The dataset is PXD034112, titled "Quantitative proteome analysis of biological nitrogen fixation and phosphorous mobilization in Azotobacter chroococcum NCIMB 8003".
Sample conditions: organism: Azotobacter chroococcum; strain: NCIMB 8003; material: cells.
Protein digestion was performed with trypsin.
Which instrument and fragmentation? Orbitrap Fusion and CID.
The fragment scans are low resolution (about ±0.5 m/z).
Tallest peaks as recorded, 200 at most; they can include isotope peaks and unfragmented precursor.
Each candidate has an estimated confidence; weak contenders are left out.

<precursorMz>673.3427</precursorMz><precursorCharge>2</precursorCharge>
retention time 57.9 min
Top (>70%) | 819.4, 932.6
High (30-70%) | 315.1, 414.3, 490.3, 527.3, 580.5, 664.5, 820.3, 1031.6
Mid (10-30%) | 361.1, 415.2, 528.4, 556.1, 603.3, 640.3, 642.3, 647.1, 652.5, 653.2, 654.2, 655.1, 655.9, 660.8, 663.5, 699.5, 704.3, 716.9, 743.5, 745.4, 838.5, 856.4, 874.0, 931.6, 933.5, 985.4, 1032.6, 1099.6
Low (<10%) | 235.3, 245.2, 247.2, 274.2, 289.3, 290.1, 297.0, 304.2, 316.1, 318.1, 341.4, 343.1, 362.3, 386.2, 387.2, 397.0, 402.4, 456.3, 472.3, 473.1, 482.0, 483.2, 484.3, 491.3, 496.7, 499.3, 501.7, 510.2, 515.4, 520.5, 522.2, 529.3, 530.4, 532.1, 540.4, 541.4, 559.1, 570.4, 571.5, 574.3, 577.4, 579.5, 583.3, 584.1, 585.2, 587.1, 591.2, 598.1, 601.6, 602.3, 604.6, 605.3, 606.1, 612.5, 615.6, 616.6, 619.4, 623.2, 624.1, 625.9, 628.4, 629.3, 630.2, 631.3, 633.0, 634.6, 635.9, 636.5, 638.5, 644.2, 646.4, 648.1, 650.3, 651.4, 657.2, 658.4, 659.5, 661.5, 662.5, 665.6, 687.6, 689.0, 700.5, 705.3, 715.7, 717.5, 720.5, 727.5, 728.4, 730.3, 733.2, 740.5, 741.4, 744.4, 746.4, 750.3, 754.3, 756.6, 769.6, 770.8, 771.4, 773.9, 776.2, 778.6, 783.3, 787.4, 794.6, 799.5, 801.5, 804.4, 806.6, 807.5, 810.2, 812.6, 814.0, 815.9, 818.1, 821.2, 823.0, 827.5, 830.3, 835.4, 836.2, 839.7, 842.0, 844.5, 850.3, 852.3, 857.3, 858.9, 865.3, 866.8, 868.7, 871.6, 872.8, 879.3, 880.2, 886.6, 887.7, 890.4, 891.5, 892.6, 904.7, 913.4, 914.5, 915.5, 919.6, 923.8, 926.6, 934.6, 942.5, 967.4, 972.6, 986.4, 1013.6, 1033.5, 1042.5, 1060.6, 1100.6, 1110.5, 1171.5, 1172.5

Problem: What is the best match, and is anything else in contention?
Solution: DAQVLDTLEGER - 0.99

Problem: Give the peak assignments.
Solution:
| m/z | ion |
|---|---|
| 304.2 | y2 |
| 315.1 | b3 |
| 361.1 | y3 |
| 362.3 | y3 13C |
| 414.3 | b4 |
| 415.2 | b4 13C |
| 490.3 | y4 |
| 491.3 | y4 13C |
| 499.3 | a5 |
| 510.2 | b5-NH3 |
| 527.3 | b5 |
| 528.4 | b5 13C |
| 580.5 | y10^2 |
| 603.3 | y5 |
| 642.3 | b6 |
| 664.5 | p-H2O^2 |
| 704.3 | y6 |
| 705.3 | y6 13C |
| 743.5 | b7 |
| 744.4 | b7 13C |
| 819.4 | y7 |
| 820.3 | y7 13C |
| 838.5 | b8-H2O |
| 839.7 | b8-H2O 13C |
| 856.4 | b8 |
| 857.3 | b8 13C |
| 914.5 | y8-H2O |
| 932.6 | y8 |
| 933.5 | y8 13C |
| 967.4 | b9-H2O |
| 985.4 | b9 |
| 986.4 | b9 13C |
| 1013.6 | y9-H2O |
| 1031.6 | y9 |
| 1032.6 | y9 13C |
| 1042.5 | b10 |
| 1171.5 | b11 |

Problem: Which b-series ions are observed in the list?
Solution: b3, b4, b5, b6, b7, b8, b9, b10 and b11.

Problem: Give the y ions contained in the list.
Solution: y2, y3, y4, y5, y6, y7, y8, y9 and y10.